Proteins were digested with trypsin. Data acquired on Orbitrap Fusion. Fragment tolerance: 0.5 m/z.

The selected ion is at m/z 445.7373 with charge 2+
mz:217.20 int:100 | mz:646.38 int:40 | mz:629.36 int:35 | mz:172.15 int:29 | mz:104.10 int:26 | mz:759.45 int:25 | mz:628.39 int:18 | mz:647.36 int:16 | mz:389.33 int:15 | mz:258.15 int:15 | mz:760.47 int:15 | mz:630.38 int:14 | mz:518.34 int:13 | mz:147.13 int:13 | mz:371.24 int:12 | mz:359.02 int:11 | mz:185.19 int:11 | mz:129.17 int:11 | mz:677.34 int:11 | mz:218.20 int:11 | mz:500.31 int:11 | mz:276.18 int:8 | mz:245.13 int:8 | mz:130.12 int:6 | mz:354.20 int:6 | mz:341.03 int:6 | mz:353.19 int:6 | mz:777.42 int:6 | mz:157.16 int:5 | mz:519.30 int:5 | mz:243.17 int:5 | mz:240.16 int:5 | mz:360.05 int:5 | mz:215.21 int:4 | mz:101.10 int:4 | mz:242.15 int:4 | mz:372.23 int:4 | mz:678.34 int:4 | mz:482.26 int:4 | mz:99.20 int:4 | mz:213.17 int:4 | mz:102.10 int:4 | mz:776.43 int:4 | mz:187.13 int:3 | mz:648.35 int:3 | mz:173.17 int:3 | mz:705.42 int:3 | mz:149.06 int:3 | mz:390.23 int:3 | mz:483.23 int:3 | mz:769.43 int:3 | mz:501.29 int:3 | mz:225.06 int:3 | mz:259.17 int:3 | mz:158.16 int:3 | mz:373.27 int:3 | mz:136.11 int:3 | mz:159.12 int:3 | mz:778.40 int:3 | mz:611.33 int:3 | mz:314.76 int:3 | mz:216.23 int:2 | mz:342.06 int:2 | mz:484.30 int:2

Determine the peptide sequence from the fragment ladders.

For the precursor at m/z 445.7373 in charge state 2+, the neutral mass is 889.460 Da.

For the y series, read from the C-terminus and start from water plus a proton (19.018):
y1 147.13: +128.11 = K/Q
y2 276.18: +129.05 = E
y3 389.33: +113.15 = L/I
y4 518.34: +129.01 = E
y5 646.38: +128.04 = K/Q
y6 759.45: +113.07 = L/I
From the last y ion to the whole peptide (MH+): 131.02 = M

Peptide match MIQELEK; calc. mass 889.458 Da. Telling L from I or K from Q takes more than these masses.

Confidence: near certain
Ions assigned: 129.17 [y1-H2O], 147.13 [y1], 217.20 [a2], 245.13 [b2], 258.15 [y2-H2O], 276.18 [y2], 371.24 [y3-H2O or y6-H2O^2+], 389.33 [y3], 390.23 [y3 13C], 500.31 [y4-H2O], 518.34 [y4], 519.30 [y4 13C], 628.39 [y5-H2O], 629.36 [y5-NH3], 630.38 [y5-NH3 13C], 646.38 [y5], 647.36 [y5 13C], 759.45 [y6], 760.47 [y6 13C]